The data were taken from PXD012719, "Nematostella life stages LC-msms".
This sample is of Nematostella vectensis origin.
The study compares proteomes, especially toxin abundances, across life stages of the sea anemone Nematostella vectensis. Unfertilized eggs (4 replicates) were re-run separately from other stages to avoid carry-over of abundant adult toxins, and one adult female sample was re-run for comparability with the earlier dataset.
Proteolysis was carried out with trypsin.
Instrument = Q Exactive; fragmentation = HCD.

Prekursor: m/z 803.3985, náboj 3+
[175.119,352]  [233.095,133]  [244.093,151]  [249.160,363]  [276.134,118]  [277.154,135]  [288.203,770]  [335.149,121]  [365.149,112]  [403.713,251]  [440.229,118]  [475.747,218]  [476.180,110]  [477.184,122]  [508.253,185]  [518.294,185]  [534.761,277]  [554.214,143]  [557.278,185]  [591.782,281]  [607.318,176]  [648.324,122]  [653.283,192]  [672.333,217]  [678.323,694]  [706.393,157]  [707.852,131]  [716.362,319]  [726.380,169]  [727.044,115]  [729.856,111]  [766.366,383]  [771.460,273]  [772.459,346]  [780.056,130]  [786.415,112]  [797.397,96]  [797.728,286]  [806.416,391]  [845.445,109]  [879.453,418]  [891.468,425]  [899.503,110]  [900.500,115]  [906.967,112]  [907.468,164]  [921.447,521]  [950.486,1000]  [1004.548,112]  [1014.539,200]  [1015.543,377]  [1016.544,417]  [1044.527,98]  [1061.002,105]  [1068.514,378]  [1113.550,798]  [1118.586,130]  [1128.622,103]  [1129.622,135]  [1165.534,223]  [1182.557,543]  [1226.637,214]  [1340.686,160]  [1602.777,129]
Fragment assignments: 175.12 [y1], 288.20 [y2], 518.29 [y4], 678.32 [y5], 806.42 [y6], 403.71 [y6++], 921.45 [y7], 1068.51 [y8], 534.76 [y8++], 1182.56 [y9], 591.78 [y9++], 648.32 [y10++], 729.86 [y11++], 726.38 [y17+++], 554.21 [b4], 653.28 [b5], 766.37 [b6], 879.45 [b7], 440.23 [b7++], 950.49 [b8], 475.75 [b8++], 1113.55 [b9], 557.28 [b9++], 1226.64 [b10], 1340.69 [b11], 1602.78 [b13], 1061.00 [b17++], 1165.53 [y9-NH3], 797.40 [parent-H2O+++], 797.73 [parent-NH3+++], 249.16 [int(YL-CO)], 277.15 [int(YL)]
Putative peptide: AC[Carbamidomethyl]QH[Carbamidomethyl]VILAYLNFDKC[Carbamidomethyl]TELR (prob. 70%)
Observed mass: 2407.174 Da